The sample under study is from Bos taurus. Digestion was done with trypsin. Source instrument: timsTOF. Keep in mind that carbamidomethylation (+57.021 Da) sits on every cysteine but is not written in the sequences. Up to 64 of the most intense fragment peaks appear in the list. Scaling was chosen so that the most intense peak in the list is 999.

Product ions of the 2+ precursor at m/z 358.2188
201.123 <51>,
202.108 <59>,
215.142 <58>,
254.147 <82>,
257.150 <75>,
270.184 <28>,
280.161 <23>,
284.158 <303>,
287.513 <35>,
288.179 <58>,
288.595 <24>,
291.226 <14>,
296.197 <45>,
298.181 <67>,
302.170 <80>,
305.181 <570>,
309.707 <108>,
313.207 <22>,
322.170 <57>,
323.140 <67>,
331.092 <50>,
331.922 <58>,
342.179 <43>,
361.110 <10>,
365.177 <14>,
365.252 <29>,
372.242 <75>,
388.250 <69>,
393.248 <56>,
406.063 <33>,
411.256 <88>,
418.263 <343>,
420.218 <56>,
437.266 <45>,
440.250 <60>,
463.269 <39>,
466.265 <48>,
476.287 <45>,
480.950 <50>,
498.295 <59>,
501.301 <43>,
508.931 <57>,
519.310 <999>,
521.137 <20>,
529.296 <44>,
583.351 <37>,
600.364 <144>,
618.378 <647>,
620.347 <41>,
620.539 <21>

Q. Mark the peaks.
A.
305.181	y3 +SAK
418.263	y4 +L
519.310	y5 +T
618.378	y6 +V
411.256	b4
498.295	b5 +S
201.123	y2-NH3
501.301	y5-H2O
600.364	y6-H2O
280.161	b3-H2O
393.248	b4-H2O
270.184	a3
284.158	internal TLS-H2O
302.170	internal TLS

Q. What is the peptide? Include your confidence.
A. PVTLSAK
Chance of being right: 0.99

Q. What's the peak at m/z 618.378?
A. The identity of the m/z 618.378 peak is y6: the last 6 residues (VTLSAK), charge 1+.